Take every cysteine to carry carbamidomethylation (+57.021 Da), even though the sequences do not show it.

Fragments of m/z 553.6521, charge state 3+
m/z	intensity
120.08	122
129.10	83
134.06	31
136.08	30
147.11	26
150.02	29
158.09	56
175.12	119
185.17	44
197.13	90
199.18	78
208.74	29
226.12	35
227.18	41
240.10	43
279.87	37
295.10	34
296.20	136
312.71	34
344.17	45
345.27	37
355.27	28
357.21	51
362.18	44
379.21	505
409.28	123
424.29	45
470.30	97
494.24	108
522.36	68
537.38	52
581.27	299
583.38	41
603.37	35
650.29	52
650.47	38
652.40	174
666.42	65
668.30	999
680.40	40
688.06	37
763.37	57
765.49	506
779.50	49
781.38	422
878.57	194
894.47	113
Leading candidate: LDKPVVLLISSDGFR (0.99)
Modified residues: none
Theoretical neutral mass: 1657.9403 Da
Mass error: -3.5 ppm
Bonds covered: 9 of 14
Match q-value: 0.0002
Order not shown by the fragments: L1-K3, P4-V6, G13-F14
Identified fragments:
120.08	122	imm(F)
129.10	83	unknown
134.06	31	unknown
136.08	30	unknown
147.11	26	unknown
150.02	29	unknown
158.09	56	y1-NH3
175.12	119	y1
185.17	44	unknown
197.13	90	internal PV
199.18	78	internal LL-CO
208.74	29	unknown
226.12	35	unknown
227.18	41	internal LL
240.10	43	unknown
279.87	37	unknown
295.10	34	unknown
296.20	136	internal PVV
312.71	34	unknown
344.17	45	unknown
345.27	37	unknown
355.27	28	unknown
357.21	51	b3
362.18	44	y3-NH3
379.21	505	y3
409.28	123	internal PVVL
424.29	45	internal KPVV
470.30	97	unknown
494.24	108	y4
522.36	68	internal PVVLL
537.38	52	unknown
581.27	299	y5
583.38	41	unknown
603.37	35	unknown
650.29	52	y6-H2O
650.47	38	unknown
652.40	174	b6
666.42	65	unknown
668.30	999	y6
680.40	40	unknown
688.06	37	unknown
763.37	57	y7-H2O
765.49	506	b7
779.50	49	unknown
781.38	422	y7
878.57	194	b8
894.47	113	y8

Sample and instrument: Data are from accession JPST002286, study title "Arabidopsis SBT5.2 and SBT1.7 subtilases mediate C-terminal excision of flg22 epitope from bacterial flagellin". Conditions of this sample: organism: Arabidopsis thaliana; strain: Columbia; material: native 2D gel piece of submerged culture medium; genotype: wild type; medium: B5 liquid medium with 1% sucrose; extract: in-gel Lys-C/trypsin digest. The digest was prepared with trypsin. Recorded with HCD fragmentation (instrument: Q Exactive).